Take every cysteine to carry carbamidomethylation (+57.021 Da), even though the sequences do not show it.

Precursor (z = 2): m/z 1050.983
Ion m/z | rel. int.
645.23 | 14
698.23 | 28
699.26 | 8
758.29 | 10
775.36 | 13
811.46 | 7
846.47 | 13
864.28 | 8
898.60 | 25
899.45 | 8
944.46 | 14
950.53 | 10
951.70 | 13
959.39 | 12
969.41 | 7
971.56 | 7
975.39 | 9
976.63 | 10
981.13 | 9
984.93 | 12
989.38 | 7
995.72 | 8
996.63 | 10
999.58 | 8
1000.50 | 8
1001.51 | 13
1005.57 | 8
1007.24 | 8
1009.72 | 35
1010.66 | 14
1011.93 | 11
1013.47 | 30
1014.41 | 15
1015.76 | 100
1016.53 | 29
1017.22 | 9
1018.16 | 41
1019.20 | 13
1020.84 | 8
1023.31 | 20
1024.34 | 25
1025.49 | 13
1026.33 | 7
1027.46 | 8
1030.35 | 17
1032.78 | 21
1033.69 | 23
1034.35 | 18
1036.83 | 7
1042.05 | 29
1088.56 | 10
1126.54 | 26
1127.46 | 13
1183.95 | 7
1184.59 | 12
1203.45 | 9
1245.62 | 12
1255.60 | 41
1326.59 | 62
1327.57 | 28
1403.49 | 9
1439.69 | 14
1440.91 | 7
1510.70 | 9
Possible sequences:
- QAFDEAIAELDSLGEDSYK [confident, 99%]
Mods: none
Monoisotopic mass: 2099.9535 Da
Bond coverage: 10 of 18
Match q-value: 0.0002
Annotated peaks:
- b6-NH3, 645.23
- y6, 698.23
- y6 13C, 699.26
- b7-NH3, 758.29
- b7, 775.36
- y7, 811.46
- b8, 846.47
- y17++, 951.70
- b9, 975.39
- y9, 1013.47
- y9 13C, 1014.41
- prec-H2O++, 1042.05
- b10, 1088.56
- y10, 1126.54
- y10 13C, 1127.46
- b11, 1203.45
- y11, 1255.60
- y12, 1326.59
- y12 13C, 1327.57
- y13, 1439.69
- y14, 1510.70

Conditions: For digestion, trypsin was used. Frag. method: CID. Expect fragment mass errors of up to 0.5 m/z.